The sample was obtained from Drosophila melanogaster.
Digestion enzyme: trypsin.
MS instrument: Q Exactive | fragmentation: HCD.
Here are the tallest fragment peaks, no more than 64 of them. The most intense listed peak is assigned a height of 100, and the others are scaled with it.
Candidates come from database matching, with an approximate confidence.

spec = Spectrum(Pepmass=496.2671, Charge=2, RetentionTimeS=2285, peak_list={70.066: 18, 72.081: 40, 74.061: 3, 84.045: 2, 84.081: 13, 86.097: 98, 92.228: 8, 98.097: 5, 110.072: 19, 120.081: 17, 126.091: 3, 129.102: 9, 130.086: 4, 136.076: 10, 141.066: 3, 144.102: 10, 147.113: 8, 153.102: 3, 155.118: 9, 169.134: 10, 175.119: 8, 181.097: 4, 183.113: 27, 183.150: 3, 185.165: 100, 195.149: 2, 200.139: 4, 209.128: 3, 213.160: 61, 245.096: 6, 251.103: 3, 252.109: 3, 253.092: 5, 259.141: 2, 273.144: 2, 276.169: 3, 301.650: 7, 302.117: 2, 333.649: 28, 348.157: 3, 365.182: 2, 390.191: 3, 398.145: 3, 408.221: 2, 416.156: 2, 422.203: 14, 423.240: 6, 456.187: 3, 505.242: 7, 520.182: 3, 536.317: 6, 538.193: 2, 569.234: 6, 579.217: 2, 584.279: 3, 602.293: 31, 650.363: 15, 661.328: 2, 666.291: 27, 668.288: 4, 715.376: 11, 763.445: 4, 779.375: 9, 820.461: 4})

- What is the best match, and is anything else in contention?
  LVLPM[Oxidation]GW[Dioxidation]K, probability 0.90

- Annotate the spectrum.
  147.113 -> y1 +K | 365.182 -> y2 +W[Dioxidation] | 422.203 -> y3 +G | 569.234 -> y4 +M[Oxidation] | 666.291 -> y5 +P | 333.649 -> y5^2 | 779.375 -> y6 +L | 390.191 -> y6^2 | 213.160 -> b2 +LV | 129.102 -> y1-H2O | 130.086 -> y1-NH3 | 348.157 -> y2-NH3 | 505.242 -> y4-CH4SO | 602.293 -> y5-CH4SO | 301.650 -> y5-CH4SO^2 | 715.376 -> y6-CH4SO | 195.149 -> b2-H2O | 185.165 -> a2 | 245.096 -> internal PM[Oxidation] | 302.117 -> internal PM[Oxidation]G | 520.182 -> internal PM[Oxidation]GW[Dioxidation] | 70.066 -> immonium P | 72.081 -> immonium V | 84.081 -> immonium K-NH3 | 86.097 -> immonium L/I

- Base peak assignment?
  The peak at m/z 185.165 belongs to a2, i.e. the first 2 residues (LV), charge 1+, minus CO.

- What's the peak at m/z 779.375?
  What appears at m/z 779.375 is y6, namely the last 6 residues (LPMGWK), charge 1+.